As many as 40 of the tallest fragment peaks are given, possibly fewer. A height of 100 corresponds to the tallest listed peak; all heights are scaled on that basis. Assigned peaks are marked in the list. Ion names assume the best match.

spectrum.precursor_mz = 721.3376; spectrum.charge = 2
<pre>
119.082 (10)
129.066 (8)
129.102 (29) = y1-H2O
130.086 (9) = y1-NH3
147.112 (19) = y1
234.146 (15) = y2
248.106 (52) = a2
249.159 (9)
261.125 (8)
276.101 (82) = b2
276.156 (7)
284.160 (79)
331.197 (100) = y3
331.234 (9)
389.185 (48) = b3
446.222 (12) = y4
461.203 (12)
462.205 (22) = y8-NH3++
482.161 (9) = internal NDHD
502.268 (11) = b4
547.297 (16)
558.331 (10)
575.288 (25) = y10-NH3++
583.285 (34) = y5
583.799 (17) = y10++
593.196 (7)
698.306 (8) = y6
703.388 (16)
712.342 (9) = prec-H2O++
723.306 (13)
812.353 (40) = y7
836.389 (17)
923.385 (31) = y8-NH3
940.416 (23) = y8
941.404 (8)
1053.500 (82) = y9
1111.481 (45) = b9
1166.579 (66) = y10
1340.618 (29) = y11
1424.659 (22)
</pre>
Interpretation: TC[Propionamide]LLQNDHDPSK
Confidence: 0.90
Chemical formula: C59H96N18O22S; Calculated mass: 1440.6667 Da; Error: -4.2 ppm; Explained intensity: 76%; Bonds covered: 11 of 11; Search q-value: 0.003; Observed mass: 1440.661 Da; Stretches of unproven order: none

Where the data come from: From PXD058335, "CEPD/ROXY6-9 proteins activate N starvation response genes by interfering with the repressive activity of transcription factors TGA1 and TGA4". Sample from Arabidopsis thaliana. Experimental condition: strain: Col-0; material: root; treatment: biotin 150 µM, 1 h; extract: streptavidin pull-down of biotinylated proteins. Proteolysis was carried out with trypsin. Source instrument: Q Exactive HF. Peaks come from MaxQuant's processed lists, in which most multiply charged fragments are given as 1+.